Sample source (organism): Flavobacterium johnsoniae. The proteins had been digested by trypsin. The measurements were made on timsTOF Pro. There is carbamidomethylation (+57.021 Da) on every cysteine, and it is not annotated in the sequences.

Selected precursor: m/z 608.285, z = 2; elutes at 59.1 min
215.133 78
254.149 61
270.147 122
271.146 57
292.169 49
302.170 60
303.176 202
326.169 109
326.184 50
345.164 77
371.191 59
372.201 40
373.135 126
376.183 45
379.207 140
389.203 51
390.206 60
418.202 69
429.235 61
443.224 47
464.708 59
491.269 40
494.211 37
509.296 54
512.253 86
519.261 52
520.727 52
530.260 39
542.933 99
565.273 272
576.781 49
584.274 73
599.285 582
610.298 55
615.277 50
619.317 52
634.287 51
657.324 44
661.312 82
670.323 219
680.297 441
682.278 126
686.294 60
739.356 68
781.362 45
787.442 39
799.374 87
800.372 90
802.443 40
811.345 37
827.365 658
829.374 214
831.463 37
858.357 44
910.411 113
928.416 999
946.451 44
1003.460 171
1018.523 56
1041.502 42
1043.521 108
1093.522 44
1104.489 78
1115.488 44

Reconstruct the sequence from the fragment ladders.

A neutral mass of 1214.555 Da follows from the precursor at m/z 608.285 with charge 2+.

y ions, from the C-terminus, starting at water plus a proton (19.018):
y2 303.176: +284.158 = a mass that would fit Q + R
y3 418.202: +115.026 = D
y4 565.273: +147.071 = F
y5 680.297: +115.024 = D
y6 827.365: +147.068 = F
y7 928.416: +101.051 = T
y8 1041.502: +113.086 = L/I
The whole peptide (MH+) lies 174.06 above the last y ion, matching maybe S + S

The steps fix <gap 174.06>LTFDFD<gap 284.158>, where a mass stands for residues that they leave open. L = Leu or Ile.

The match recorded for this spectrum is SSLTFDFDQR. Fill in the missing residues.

SS accounts for the 174.06 gap (calc. 174.064).
QR accounts for the 284.158 gap (calc. 284.160).
Its calculated mass is 1214.557 Da, and the precursor gives 1214.555.

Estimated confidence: high
Peaks accounted for: [(270.147, "b3-H2O"), (302.170, "int SLT"), (303.176, "y2"), (371.191, "b4-H2O"), (389.203, "b4"), (418.202, "y3"), (464.708, "y7++"), (512.253, "y8-H2O++"), (565.273, "y4"), (599.285, "p-H2O++"), (680.297, "y5"), (827.365, "y6"), (910.411, "y7-H2O"), (928.416, "y7"), (1041.502, "y8")]